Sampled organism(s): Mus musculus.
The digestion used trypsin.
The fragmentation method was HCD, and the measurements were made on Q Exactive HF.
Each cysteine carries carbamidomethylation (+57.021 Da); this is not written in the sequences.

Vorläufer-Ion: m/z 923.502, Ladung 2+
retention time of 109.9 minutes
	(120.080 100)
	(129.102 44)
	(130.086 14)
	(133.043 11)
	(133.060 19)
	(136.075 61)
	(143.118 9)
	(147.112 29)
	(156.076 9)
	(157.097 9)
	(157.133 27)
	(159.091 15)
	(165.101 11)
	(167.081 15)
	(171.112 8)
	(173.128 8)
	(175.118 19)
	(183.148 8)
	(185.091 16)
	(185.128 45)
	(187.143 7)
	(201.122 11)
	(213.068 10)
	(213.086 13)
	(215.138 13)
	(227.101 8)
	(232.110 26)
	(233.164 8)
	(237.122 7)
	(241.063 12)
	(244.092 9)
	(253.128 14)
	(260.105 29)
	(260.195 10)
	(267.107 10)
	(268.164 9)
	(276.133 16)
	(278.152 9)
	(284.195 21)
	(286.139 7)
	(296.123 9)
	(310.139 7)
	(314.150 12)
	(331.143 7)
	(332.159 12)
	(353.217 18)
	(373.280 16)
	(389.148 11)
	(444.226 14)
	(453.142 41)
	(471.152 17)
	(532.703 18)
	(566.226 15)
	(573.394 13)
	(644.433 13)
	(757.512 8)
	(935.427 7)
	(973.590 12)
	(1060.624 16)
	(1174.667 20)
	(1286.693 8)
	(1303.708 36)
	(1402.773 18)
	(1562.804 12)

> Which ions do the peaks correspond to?
147.112 = y1 +K; 260.195 = y2 +I; 373.280 = y3 +L; 573.394 = y5 +SI; 644.433 = y6 +A; 757.512 = y7 +L; 973.590 = y9 +TD; 1060.624 = y10 +S; 1174.667 = y11 +N; 1303.708 = y12 +E; 1402.773 = y13 +V; 1562.804 = y14 +C; 185.128 = b2 +AL; 284.195 = b3 +V; 444.226 = b4 +C; 129.102 = y1-H2O; 130.086 = y1-NH3; 1286.693 = y12-NH3; 157.133 = a2; 389.148 = CVE internal; 133.043 = immonium C(cam)

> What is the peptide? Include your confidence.
1. ALVCVENSTDLASILIK | 99%

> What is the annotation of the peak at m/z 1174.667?
The signal at m/z 1174.667 corresponds to y11, namely the last 11 residues (NSTDLASILIK), charge 1+.